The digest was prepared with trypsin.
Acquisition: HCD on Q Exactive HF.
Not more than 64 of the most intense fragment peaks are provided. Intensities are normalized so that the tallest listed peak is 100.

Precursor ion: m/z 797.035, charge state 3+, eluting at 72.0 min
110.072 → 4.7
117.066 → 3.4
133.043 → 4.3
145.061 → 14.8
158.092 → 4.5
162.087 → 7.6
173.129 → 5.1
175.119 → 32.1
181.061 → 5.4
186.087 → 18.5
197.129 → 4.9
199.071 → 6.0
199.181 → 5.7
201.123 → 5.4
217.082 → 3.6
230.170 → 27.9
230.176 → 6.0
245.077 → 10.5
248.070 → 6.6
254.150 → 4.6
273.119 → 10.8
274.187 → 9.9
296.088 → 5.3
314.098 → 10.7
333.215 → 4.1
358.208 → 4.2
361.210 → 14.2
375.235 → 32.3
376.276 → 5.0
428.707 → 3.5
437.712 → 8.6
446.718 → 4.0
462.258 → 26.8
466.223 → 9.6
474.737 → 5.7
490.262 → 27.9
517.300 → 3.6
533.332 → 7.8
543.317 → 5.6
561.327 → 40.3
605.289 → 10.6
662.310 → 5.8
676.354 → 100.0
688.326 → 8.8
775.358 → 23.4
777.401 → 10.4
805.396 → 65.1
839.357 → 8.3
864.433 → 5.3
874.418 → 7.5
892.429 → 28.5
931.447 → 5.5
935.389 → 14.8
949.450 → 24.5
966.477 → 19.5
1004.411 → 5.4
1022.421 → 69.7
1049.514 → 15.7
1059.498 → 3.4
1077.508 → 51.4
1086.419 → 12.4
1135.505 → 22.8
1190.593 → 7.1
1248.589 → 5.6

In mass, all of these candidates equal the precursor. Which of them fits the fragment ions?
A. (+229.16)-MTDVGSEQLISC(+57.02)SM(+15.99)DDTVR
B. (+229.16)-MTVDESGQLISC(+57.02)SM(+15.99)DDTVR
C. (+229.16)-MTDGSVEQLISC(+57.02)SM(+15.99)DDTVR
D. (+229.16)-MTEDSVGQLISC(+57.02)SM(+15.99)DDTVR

Choose B, (+229.16)-MTVDESGQLISC(+57.02)SM(+15.99)DDTVR.

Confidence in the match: 99%
Assignments: 117.066 internal SG-CO, 133.043 immonium C(cam), 145.061 internal SG, 158.092 y1-NH3, 173.129 internal TV-CO, 175.119 y1, 186.087 internal GQ, 199.071 internal ES-H2O, 201.123 internal TV, 217.082 internal ES, 230.170 whole tag, 245.077 internal DE, 248.070 internal SC(+57.02), 273.119 internal SGQ, 274.187 y2, 333.215 a1, 358.208 y3-NH3, 361.210 b1, 375.235 y3, 462.258 b2, 490.262 y4, 533.332 a3, 543.317 b3-H2O, 561.327 b3, 605.289 y5, 676.354 b4, 688.326 y6-CH4SO, 775.358 y7-CH4SO, 777.401 a5, 805.396 b5, 839.357 y7, 864.433 a6, 874.418 b6-H2O, 892.429 b6, 931.447 b7-H2O, 935.389 y8-CH4SO, 949.450 b7, 1022.421 y9-CH4SO, 1049.514 a8, 1059.498 b8-H2O, 1077.508 b8, 1086.419 y9, 1135.505 y10-CH4SO, 1190.593 b9, 1248.589 y11-CH4SO